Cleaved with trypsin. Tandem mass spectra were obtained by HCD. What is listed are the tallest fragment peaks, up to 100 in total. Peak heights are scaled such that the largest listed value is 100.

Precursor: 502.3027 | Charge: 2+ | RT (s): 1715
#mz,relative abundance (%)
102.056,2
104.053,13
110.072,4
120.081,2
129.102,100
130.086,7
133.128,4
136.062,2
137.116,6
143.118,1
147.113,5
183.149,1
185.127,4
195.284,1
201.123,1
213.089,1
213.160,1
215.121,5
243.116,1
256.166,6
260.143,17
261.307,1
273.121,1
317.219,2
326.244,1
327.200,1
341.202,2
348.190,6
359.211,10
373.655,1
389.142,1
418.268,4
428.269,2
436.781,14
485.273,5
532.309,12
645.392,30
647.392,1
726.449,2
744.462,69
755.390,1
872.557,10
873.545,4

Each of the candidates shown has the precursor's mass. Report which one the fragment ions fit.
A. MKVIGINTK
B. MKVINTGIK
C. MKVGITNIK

B fits best. The counts of b and y ions that match are 8 for A, 10 for B and 7 for C.

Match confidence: confident, 99%
Explained peaks: imm(M) = 104.053 | y1-H2O = 129.102 | y1-NH3 = 130.086 | y1 = 147.113 | y4-NH3++ = 201.123 | internal-VI = 213.160 | b2-NH3 = 243.116 | b2 = 260.143 | internal-NTG = 273.121 | y3 = 317.219 | b3-H2O = 341.202 | b3 = 359.211 | y4 = 418.268 | y8-NH3++ = 428.269 | y8++ = 436.781 | y5 = 532.309 | y6 = 645.392 | y7-H2O = 726.449 | y7 = 744.462 | y8 = 872.557